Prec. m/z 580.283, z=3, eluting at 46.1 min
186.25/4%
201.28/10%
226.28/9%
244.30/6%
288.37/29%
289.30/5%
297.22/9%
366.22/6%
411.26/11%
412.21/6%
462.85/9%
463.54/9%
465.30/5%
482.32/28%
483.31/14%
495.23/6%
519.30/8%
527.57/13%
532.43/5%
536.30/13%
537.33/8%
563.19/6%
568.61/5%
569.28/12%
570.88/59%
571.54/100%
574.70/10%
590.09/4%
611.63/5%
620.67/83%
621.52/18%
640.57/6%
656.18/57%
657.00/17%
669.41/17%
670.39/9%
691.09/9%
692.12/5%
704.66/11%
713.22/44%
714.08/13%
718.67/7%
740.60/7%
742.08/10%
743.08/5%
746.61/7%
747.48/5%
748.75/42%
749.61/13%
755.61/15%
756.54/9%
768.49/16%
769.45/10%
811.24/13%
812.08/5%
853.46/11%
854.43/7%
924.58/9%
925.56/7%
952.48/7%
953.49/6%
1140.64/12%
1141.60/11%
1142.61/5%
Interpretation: ENANAVSEGVVHEDLR (99%)
Molecular formula: C71H115N23O28 | Backbone bonds with an ion: 11 of 15 | Species: Homo sapiens | Observed mass: 1737.827 Da | Specificity: one end was not made by the enzyme | Order taken from the database: E1-N2, G9-V10, E13-D14, L15-R16
Assigned peaks: 226.28 [b2-H2O]; 244.30 [b2]; 288.37 [y2]; 297.22 [b3-H2O]; 411.26 [b4-H2O]; 462.85 [y8 2+]; 482.32 [b5-H2O]; 527.57 [y9 2+]; 532.43 [y4]; 570.88 [y10 2+]; 574.70 [precursor-H2O 3+]; 620.67 [y11 2+]; 656.18 [y12 2+]; 669.41 [y5]; 670.39 [y5 13C]; 713.22 [y13 2+]; 748.75 [y14 2+]; 768.49 [y6]; 924.58 [y8]; 1140.64 [y10]; 1141.60 [y10 13C]

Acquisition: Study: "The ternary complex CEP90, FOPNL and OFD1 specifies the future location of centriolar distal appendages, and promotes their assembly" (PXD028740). Biological source: Homo sapiens. Peptides were produced with trypsin as the protease. Fragmentation: CID; instrument: Orbitrap Fusion. Fragments were measured at unit resolution, so match them within 0.5 m/z.